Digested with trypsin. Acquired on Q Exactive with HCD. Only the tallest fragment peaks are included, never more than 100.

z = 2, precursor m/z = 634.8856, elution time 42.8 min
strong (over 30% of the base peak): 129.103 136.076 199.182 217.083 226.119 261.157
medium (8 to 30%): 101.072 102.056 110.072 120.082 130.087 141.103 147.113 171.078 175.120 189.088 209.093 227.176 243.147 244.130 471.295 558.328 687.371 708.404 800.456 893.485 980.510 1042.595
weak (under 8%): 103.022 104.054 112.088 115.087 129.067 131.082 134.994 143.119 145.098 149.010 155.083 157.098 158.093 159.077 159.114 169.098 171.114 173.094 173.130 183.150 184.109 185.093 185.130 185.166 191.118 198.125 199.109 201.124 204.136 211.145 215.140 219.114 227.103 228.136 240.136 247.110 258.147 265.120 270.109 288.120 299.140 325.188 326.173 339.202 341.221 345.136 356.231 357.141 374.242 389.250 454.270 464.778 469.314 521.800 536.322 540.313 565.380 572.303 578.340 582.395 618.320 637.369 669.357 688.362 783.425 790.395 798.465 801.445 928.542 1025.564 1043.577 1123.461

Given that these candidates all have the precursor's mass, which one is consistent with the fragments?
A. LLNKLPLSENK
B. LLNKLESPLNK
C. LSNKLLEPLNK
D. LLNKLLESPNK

(B)
For the b and y ions, the match counts are 13 for A, 16 for B, 7 for C and 13 for D.

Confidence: 0.99
Peak annotations: 147.113 -> y1; 261.157 -> y2; 374.242 -> y3; 471.295 -> y4; 558.328 -> y5; 687.371 -> y6; 800.456 -> y7; 928.542 -> y8; 464.778 -> y8^2+; 1042.595 -> y9; 521.800 -> y9^2+; 578.340 -> y10^2+; 227.176 -> b2; 341.221 -> b3; 469.314 -> b4; 582.395 -> b5; 129.103 -> y1-H2O; 130.087 -> y1-NH3; 243.147 -> y2-H2O; 244.130 -> y2-NH3; 356.231 -> y3-H2O; 454.270 -> y4-NH3; 540.313 -> y5-H2O; 669.357 -> y6-H2O; 783.425 -> y7-NH3; 1025.564 -> y9-NH3; 565.380 -> b5-NH3; 199.182 -> a2; 325.188 -> internal PLN; 102.056 -> immonium E
Another precursor seems to contribute: TDASGQATFTIR (2+), giving 175.120 -> y1; 217.083 -> b2; 288.120 -> b3; 389.250 -> y3; 536.322 -> y4; 637.369 -> y5; 708.404 -> y6; 893.485 -> y8